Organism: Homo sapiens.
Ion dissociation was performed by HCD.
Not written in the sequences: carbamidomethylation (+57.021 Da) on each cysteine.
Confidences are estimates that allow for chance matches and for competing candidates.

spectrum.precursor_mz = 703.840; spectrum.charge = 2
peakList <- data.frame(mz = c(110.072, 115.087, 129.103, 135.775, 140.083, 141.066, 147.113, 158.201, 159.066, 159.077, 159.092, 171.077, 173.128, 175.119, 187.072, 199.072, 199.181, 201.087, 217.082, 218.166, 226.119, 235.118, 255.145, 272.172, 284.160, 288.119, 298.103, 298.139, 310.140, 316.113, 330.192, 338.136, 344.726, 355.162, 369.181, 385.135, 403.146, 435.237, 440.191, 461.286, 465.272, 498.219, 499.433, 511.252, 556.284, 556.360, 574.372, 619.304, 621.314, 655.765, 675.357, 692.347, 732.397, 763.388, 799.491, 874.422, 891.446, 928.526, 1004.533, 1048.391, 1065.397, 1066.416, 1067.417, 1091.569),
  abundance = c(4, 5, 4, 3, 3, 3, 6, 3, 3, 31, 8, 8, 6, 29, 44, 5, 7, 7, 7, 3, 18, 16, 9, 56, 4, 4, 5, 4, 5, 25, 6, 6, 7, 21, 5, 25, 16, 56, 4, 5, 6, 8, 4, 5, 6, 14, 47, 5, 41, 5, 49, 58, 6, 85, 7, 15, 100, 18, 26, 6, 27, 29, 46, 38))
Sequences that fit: {"DAESLQAAWYPR": "99%"}
PTMs: none
Formula: C63H91N17O20
Calculated monoisotopic mass: 1405.6626 Da
Explained intensity: 61%
Bond coverage: 10 of 11
Source protein: 8-oxo-dGDP phosphatase NUDT18 (NUDT18, Q6ZVK8)
Position in protein: 136-147
Labelled peaks:
* 159.077 = a2
* 159.092 = imm(W)
* 175.119 = y1
* 187.072 = b2
* 199.072 = int ES-H2O
* 201.087 = int AE
* 217.082 = int ES
* 255.145 = y2-NH3
* 272.172 = y2
* 288.119 = a3
* 298.103 = b3-H2O
* 316.113 = b3
* 385.135 = b4-H2O
* 403.146 = b4
* 435.237 = y3
* 498.219 = b5-H2O
* 621.314 = y4
* 692.347 = y5
* 763.388 = y6
* 874.422 = y7-NH3
* 891.446 = y7
* 1004.533 = y8
* 1091.569 = y9